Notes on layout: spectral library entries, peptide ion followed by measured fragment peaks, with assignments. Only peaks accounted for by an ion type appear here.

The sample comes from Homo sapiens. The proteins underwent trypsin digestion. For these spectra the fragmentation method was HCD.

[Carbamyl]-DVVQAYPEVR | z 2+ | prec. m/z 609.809
101.071;147 <immonium Q>
102.056;98 <immonium E>
136.076;378 <immonium Y>
175.119;495 <y1>
200.103;71 <int. QA>
227.102;100 <int. PE>
228.134;160 <int. VQ>
230.113;169 <a2>
258.108;999 <b2>
274.187;384 <y2>
329.181;72 <a3>
357.177;317 <b3>
483.256;152 <y4-NH3>
500.282;429 <y4>
663.346;329 <y5>
734.381;524 <y6>
844.424;71 <y7-H2O>
845.418;170 <y7-NH3>
862.440;462 <y7>
Confidence in the match: 0.99

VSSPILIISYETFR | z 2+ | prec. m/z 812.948
183.149;75 <int. PI-CO>
211.144;102 <int. PI>
256.128;122 <b3-H2O>
280.165;82 <int. SPI-H2O>
298.175;52 <int. SPI>
324.227;115 <int. PIL>
411.260;90 <int. SPIL>
423.234;74 <y3>
437.311;102 <int. PILI>
456.278;44 <a5>
466.265;46 <b5-H2O>
484.276;110 <b5>
552.275;83 <y4>
579.349;120 <b6-H2O>
597.360;148 <b6>
637.431;50 <int. PILIIS>
676.383;566 <y11²⁺>
692.432;114 <b7-H2O>
710.444;114 <b7>
710.894;337 <y12-H2O²⁺>
715.339;218 <y5>
719.899;202 <y12²⁺>
802.371;607 <y6>
823.524;54 <b8>
915.455;999 <y7>
1028.539;650 <y8>
1141.623;468 <y9>
1254.711;72 <y10>
1351.760;180 <y11>
1438.794;39 <y12>
Confidence in the match: 0.99

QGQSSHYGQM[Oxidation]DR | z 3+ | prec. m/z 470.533
101.071;356 <a1>
110.071;999 <immonium H>
136.076;769 <immonium Y>
158.092;117 <a2>
168.077;173 <b2-H2O>
169.061;674 <b2-NH3>
175.119;590 <y1>
186.087;370 <b2>
225.098;274 <int. SH>
297.119;413 <b3-NH3>
304.132;426 <b6-H2O²⁺>
312.129;173 <int. SSH>
373.183;154 <y3-CH4SO>
429.696;166 <y7-CH4SO²⁺>
437.180;192 <y3>
461.696;326 <y7²⁺>
464.530;584 <precursor-H2O³⁺>
473.210;115 <y8-CH4SO²⁺>
505.211;248 <y8²⁺>
516.728;133 <y9-CH4SO²⁺>
548.727;296 <y9²⁺>
558.264;757 <y5-CH4SO>
565.239;123 <y4>
604.244;186 <y5-H2O>
607.258;244 <b6-H2O>
622.261;760 <y5>
721.326;726 <y6-CH4SO>
785.323;683 <y6>
Confidence in the match: 0.99

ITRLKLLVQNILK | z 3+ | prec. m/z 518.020
129.103;611 <y1-H2O>
130.087;509 <y1-NH3>
147.114;642 <y1>
187.145;274 <y3²⁺>
215.141;122 <b2>
260.198;234 <y2>
354.253;120 <b6-H2O²⁺>
356.196;113 <int. QNI>
487.328;175 <y4>
499.340;165 <int. TRLK>
598.360;198 <y5-NH3>
612.423;668 <b5>
615.388;612 <y5>
707.500;108 <b6-H2O>
714.456;999 <y6>
725.512;347 <b6>
827.540;412 <y7>
838.592;130 <b7>
Confidence in the match: 0.99